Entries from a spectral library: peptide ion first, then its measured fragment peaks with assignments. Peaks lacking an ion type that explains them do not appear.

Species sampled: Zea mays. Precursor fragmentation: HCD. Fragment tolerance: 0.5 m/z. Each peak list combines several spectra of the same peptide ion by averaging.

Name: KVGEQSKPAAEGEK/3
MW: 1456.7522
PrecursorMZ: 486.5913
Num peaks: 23
129.09 100 y1-H2O
147.08 12 y1
285.18 4 b3
315.08 8 y3-H2O or b6^2
333.02 19 y3
351.14 30 y7^2
414.05 10 b4
462.10 4 y4
480.89 14 prec-H2O^3
533.14 16 y5
542.30 4 b5
604.21 20 y6
605.16 8 y6 iso1
612.26 3 b6-NH3
615.81 30 y12^2
629.27 8 b6
665.40 27 y13^2
701.29 70 y7
702.21 26 y7 iso1
757.38 8 b7
758.43 4 b7 iso1
829.36 5 y8
916.40 8 y9
Confidence: 99%

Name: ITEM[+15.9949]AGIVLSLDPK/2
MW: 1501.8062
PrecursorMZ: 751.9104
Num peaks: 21
147.17 25 y1
187.19 33 a2
197.24 22 b2-H2O
215.16 23 b2
226.18 27 y2-H2O
244.13 100 y2
326.21 13 b3-H2O
341.24 16 y3-H2O
359.29 12 y3
472.33 17 y4
559.48 21 y5
601.35 14 b6-H2O
672.50 38 y6
673.53 14 y6 iso1
743.17 14 prec-H2O^2
771.57 40 y7
772.63 15 y7 iso1
884.53 20 y8
941.64 49 y9
942.63 14 y9 iso1
1012.73 25 y10
Confidence: 99%

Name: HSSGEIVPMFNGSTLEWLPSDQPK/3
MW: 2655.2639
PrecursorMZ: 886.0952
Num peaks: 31
147.23 13 y1
159.16 24 W immonium
185.16 15 b4^2
225.26 12 b2
244.19 19 y2 or y4^2
312.26 7 b3
354.31 7 y3-H2O
355.32 15 y3-NH3
372.25 11 y3
498.33 10 b5
583.35 8 a6
600.50 7 b11^2
611.39 22 b6
612.46 11 b6 iso1
629.04 15 b12^2
653.46 7 y6-H2O
671.48 100 y6
682.47 19 a7
710.46 85 b7
711.46 32 b7 iso1
766.58 7 y7-H2O
784.54 29 y7
785.59 14 y7 iso1
938.53 12 b9
970.59 27 y8
971.59 15 y8 iso1
1076.67 15 b20-H2O^2
1085.58 10 b10 or b20^2
1099.64 21 y9
1100.66 14 y9 iso1
1212.68 7 y10
Confidence: 99%

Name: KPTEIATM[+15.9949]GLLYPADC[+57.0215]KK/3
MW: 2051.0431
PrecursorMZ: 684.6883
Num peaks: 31
129.15 24 y1-H2O
136.02 46 Y immonium
147.08 7 y1
226.18 6 b2
359.79 21 y6^2
435.36 18 y3
441.38 16 y7^2
456.34 6 b4
473.29 12 b9^2
532.32 8 y4-H2O
550.31 11 y4
569.42 6 b5
621.36 10 y5
640.46 7 b6
718.45 100 y6
719.40 40 y6 iso1
741.50 5 b7
742.52 6 y13^2
881.51 54 y7
882.52 18 y7 iso1
914.04 28 y16^2
945.53 42 b9
946.56 12 b9 iso1
994.55 36 y8
995.57 13 y8 iso1
1058.57 20 b10
1059.60 9 b10 iso1
1107.69 8 y9
1108.75 5 y9 iso1
1164.58 5 y10
1171.68 10 b11
Confidence: 99%